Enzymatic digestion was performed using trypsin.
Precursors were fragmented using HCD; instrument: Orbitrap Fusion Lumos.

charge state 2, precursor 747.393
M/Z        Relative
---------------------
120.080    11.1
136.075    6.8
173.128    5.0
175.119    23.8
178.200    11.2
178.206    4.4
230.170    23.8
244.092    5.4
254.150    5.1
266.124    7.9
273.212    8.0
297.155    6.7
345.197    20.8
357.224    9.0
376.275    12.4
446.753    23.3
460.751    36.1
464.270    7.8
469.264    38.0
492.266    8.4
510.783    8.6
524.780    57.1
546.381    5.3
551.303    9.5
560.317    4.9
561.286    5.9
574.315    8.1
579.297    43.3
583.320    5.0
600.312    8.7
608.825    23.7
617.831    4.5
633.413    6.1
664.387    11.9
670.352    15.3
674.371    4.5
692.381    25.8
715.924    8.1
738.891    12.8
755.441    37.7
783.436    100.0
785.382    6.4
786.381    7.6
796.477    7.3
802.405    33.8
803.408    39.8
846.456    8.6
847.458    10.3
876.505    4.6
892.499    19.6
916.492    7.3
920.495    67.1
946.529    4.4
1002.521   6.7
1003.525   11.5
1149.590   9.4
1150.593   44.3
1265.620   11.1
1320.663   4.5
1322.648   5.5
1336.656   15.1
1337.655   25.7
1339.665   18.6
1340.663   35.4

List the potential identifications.
#1 [+229.1629]-DFSIPGVSSAER [99%]

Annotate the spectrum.
120.080: F immonium, 175.119: y(1)+, 230.170: cleaved tag, 254.150: internal PGV, 345.197: b(1)+, 464.270: a(2)+, 492.266: b(2)+, 551.303: a(3)+, 561.286: b(3)-H2O+, 579.297: b(3)+, 664.387: a(4)+, 674.371: b(4)-H2O+, 692.381: b(4)+, 785.382: y(8)-NH3+, 802.405: y(8)+, 846.456: b(6)+, 1002.521: y(10)+, 1149.590: y(11)+

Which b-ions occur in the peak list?
b1, b2, b3, b4 and b6.

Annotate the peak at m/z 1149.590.
The m/z 1149.590 peak is y(11)+, meaning the last 11 residues (FSIPGVSSAER), charge 1+.